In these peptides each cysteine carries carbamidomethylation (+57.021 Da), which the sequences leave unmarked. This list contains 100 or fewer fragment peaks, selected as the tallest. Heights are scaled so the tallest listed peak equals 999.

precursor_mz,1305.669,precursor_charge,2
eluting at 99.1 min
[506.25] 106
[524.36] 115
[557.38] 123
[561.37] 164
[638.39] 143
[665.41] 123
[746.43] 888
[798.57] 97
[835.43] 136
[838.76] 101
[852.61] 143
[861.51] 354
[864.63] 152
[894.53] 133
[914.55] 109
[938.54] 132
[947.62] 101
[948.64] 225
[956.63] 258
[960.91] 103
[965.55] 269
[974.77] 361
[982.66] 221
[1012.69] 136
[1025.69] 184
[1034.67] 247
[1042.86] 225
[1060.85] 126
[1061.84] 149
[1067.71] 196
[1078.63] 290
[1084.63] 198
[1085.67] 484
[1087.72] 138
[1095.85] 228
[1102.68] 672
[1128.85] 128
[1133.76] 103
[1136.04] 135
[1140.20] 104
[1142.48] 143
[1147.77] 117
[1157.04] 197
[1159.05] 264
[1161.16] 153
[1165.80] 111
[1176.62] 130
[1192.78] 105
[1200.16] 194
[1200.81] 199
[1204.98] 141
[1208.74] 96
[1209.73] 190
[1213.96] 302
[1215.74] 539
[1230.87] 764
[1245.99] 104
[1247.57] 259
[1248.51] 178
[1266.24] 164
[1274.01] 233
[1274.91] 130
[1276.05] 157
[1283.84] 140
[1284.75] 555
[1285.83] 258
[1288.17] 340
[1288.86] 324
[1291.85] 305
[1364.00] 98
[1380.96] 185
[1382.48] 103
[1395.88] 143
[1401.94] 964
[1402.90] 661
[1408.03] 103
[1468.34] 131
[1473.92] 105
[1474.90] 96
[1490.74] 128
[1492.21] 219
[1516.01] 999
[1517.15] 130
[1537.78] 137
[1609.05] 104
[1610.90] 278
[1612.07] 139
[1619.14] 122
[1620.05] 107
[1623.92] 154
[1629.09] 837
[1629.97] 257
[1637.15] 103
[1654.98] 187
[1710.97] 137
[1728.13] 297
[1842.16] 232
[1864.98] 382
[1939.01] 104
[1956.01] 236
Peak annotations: y5 at 561.37 | y7 at 746.43 | y8 at 861.51 | y9 at 974.77 | y10 at 1102.68 | y11 at 1215.74 | y13 at 1401.94 | y14 at 1516.01 | y15 at 1629.09 | y16 at 1728.13 | y16^2 at 864.63 | y17 at 1842.16 | y18 at 1956.01 | y22^2 at 1213.96 | b9 at 982.66 | b10 at 1095.85 | b11 at 1209.73 | b13 at 1395.88 | b15 at 1637.15 | b17 at 1864.98 | y9-H2O at 956.63 | y10-H2O at 1084.63 | y10-NH3 at 1085.67 | b6-NH3 at 638.39 | b9-NH3 at 965.55 | b10-NH3 at 1078.63 | b11-NH3 at 1192.78 | b12-NH3 at 1291.85 | a10 at 1067.71 | y13 13C at 1402.90 | y14 13C at 1517.15 | y15 13C at 1629.97
Call: AILNNENNVLNVSIQLDGQYGGHK
Assignment confidence: confident
Monoisotopic mass: 2609.3198 Da
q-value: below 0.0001
From protein: L-lactate dehydrogenase 2 (ldh2, A6QK89)
Protein positions: 245-268

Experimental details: The sample was taken from Staphylococcus aureus subsp. aureus str. Newman. The sample: strain: Newman; material: cells; medium: chemically defined medium without methionine; treatment: methionine addition after methionine deprivation; dose: 10 mM methionine; time: 240 min after methionine addition; method: Orbitrap Elite, label-free. Protease for the digest: trypsin. These are CID spectra. Fragment m/z values are accurate only to about 0.5.